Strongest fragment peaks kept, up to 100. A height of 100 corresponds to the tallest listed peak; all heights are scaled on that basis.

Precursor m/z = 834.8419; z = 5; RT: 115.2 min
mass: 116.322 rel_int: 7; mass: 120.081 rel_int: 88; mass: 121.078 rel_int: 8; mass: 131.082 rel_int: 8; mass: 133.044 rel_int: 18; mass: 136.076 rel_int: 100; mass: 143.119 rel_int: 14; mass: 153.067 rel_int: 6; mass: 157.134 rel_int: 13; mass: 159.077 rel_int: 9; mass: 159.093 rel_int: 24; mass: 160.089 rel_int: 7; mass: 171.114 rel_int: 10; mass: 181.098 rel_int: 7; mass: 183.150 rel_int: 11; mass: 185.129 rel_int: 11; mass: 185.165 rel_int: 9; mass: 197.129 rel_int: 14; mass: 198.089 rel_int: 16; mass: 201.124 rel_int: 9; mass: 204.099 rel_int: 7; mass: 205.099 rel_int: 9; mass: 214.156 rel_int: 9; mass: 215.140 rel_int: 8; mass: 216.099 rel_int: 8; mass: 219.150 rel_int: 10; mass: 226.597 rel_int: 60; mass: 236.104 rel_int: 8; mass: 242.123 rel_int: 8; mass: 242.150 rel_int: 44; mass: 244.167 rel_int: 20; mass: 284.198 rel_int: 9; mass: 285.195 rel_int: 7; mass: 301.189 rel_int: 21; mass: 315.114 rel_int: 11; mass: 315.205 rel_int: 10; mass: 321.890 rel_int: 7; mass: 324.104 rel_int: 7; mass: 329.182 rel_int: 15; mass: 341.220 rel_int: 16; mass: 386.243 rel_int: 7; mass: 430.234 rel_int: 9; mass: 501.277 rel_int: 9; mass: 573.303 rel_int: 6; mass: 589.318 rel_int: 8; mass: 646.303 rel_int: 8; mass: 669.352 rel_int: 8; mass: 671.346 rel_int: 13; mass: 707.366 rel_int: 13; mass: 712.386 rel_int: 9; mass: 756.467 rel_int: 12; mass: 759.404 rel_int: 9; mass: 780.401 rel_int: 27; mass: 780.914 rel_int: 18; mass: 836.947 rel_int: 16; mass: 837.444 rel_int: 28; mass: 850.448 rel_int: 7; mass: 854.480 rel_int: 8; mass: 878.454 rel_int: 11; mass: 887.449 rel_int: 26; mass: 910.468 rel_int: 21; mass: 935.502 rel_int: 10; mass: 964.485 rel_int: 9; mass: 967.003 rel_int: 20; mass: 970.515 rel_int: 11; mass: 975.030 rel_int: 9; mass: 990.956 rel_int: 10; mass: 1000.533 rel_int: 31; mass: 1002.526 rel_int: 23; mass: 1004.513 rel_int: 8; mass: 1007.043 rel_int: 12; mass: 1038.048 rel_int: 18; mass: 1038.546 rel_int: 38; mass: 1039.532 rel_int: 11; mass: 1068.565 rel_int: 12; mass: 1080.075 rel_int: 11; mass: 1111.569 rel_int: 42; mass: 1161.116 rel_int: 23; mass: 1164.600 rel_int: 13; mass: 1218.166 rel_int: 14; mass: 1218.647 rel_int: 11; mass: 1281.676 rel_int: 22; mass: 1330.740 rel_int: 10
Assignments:
y2 244.167
y3 315.205
y4 386.243
y11²⁺ 671.346
y13²⁺ 780.401
y14²⁺ 836.947
y15²⁺ 910.468
y16²⁺ 967.003
y17²⁺ 1002.526
y18²⁺ 1038.048
y19²⁺ 1111.569
y20²⁺ 1161.116
y23²⁺ 1281.676
y32³⁺ 1218.647
b2 159.077
b3 216.099
b4 329.182
b5 430.234
b7 646.303
b8 759.404
b9 887.449
b10 1000.533
b3-H2O 198.089
a2 131.082
a4 301.189
GI-CO internal 143.119
AI-CO internal 157.134
GI internal 171.114
AI internal 185.129
IT-H2O internal 197.129
LQ-CO internal 214.156
IT internal 215.140
LQ internal 242.150
ALV internal 284.198
YC(cam) internal 324.104
GALV internal 341.220
immonium F 120.081
immonium C(cam) 133.044
immonium Y 136.076
immonium W 159.093
y14²⁺ M+1 837.444
y18²⁺ M+1 1038.546
Proposed peptide: ASGITSELQLYC(cam)TAIGALVFAALM(ox)LFAGWFHYHKAAPK
Certainty: almost certain
Alternatives: none found
Precursor error: +11.0 ppm
Backbone bonds with an ion: 22 of 37
Neutral mass: 4169.173 Da

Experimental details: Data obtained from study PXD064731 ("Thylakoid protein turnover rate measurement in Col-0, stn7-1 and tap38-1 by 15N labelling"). Species: Arabidopsis thaliana. Conditions of this sample: strain: Col-0; genotype: wild type; treatment: 15N metabolic labelling. The digestion used trypsin. Fragmentation by HCD; spectra measured on Orbitrap Exploris 240.